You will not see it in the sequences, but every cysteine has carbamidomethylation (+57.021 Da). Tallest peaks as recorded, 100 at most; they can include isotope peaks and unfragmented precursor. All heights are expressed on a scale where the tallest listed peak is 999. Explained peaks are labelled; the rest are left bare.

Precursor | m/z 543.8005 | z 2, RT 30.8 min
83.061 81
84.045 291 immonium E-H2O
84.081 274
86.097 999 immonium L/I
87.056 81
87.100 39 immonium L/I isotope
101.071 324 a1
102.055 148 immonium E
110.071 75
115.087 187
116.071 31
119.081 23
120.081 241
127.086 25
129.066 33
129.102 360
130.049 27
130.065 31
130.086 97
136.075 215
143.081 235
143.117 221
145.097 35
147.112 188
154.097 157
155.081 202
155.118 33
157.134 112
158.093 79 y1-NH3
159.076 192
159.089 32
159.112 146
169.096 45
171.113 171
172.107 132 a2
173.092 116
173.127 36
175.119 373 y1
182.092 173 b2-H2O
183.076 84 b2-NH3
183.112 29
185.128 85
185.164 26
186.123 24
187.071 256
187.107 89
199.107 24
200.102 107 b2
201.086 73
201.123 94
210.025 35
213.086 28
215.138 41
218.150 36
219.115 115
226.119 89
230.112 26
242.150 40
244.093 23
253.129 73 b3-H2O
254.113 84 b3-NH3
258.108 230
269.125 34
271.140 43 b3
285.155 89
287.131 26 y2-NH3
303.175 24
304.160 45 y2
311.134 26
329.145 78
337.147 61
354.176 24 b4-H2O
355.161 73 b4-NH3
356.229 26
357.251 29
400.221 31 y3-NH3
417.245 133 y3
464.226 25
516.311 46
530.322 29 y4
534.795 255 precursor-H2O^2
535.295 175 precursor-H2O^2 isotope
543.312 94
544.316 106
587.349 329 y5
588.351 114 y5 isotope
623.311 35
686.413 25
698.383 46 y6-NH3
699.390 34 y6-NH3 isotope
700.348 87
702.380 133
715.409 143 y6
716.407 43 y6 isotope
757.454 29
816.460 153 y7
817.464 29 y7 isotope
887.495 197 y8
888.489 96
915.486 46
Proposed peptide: QAATQGLLER
Match probability: 99%
Mods: none
Chemical formula: C45H79N15O16
Calculated monoisotopic mass: 1085.5829 Da
Precursor mass error: +3.2 ppm
Share of listed intensity explained: 44%
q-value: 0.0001
Protein: Uncharacterized protein (PANT1444_LOCUS533, A0A7S0H8H1)
Location: 171-180
Protein's organism: Phaeocystis antarctica
Order not shown by the fragments: Q1-A2

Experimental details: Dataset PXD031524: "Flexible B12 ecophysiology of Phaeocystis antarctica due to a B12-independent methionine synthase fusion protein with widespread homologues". Sample organism: Phaeocystis antarctica. Proteolysis: trypsin. The spectra were recorded on Q Exactive.